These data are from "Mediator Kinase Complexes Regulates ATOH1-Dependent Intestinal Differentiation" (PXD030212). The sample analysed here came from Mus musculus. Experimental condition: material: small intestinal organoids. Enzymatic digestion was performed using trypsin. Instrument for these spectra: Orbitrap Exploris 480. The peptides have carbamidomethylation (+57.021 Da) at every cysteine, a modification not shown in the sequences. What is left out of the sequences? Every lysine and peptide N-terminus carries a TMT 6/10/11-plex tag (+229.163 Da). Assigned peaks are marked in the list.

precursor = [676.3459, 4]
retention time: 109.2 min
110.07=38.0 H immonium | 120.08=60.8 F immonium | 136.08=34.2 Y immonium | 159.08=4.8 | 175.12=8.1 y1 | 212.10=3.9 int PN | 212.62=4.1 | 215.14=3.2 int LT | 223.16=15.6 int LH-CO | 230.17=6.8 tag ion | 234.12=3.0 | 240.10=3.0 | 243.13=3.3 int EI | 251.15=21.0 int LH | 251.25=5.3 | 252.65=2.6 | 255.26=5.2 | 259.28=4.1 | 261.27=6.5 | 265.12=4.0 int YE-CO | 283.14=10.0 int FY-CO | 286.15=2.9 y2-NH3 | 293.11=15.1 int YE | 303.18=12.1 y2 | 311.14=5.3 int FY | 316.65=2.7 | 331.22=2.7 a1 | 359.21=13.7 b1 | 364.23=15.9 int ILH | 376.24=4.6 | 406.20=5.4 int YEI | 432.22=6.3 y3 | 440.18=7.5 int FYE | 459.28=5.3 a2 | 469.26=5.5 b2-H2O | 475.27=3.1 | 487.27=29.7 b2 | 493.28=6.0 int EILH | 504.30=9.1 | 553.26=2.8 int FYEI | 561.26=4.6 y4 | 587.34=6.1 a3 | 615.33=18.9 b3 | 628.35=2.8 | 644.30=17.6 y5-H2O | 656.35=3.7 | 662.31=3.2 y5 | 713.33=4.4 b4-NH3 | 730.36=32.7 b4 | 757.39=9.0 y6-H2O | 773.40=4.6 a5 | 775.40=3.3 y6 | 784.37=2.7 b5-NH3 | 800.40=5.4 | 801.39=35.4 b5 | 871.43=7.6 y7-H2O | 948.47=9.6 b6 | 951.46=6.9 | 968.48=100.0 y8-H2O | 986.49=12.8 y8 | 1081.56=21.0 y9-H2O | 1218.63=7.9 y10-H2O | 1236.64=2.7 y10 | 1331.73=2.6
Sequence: EQQN[+0.9840]AFYEILHLPNLTEEQR
Match confidence: probable
Precursor mass error: -0.2 ppm
From protein: Immunoglobulin G-binding protein A (spa, P38507)
Neutral mass: 2701.354 Da